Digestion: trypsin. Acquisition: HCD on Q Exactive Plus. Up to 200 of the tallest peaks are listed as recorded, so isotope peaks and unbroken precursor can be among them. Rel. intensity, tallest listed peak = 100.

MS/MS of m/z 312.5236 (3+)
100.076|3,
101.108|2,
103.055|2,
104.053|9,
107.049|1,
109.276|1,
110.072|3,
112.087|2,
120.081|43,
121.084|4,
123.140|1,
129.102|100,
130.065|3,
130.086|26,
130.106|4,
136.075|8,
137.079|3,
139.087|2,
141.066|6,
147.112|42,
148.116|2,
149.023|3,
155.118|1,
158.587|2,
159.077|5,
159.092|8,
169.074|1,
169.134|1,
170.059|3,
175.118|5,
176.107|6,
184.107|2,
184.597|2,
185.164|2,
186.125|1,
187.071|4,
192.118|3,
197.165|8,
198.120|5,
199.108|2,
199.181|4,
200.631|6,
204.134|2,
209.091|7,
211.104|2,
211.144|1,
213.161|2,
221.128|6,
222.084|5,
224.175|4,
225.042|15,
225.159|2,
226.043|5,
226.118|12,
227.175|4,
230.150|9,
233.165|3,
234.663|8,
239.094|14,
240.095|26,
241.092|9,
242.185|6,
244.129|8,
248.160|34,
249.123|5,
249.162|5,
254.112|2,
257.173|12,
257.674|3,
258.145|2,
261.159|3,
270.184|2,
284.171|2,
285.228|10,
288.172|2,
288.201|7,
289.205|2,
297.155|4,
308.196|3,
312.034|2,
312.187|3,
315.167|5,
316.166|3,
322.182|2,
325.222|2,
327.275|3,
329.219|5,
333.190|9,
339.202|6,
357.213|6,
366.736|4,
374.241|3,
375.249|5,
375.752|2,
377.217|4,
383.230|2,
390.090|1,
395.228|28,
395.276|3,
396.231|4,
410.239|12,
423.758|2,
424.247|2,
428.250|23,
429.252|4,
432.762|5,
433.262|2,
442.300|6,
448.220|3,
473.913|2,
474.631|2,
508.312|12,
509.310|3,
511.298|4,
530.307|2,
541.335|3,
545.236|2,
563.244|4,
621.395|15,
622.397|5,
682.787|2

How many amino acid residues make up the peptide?
8 residues long.

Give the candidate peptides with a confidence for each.
ADKLLFTK
Chance of being right: 99%
Runners-up: nothing close

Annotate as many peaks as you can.
101.108,imm K
120.081,imm F
121.084,imm F M+1
129.102,y1-H2O
130.086,y1-NH3
130.106,y1-H2O M+1
147.112,y1
148.116,y1 M+1
159.077,a2
187.071,b2
198.120,y3(2+)
230.150,y2-H2O
248.160,y2
249.162,y2 M+1
297.155,b3-H2O
315.167,b3
357.213,internal DKL
366.736,y6-NH3(2+)
374.241,internal LLF
375.249,y6(2+)
375.752,y6(2+) M+1
377.217,y3-H2O
395.228,y3
396.231,y3 M+1
410.239,b4-H2O
423.758,y7-H2O(2+)
424.247,y7-NH3(2+)
428.250,b4
429.252,b4 M+1
432.762,y7(2+)
433.262,y7(2+) M+1
508.312,y4
541.335,b5
621.395,y5
622.397,y5 M+1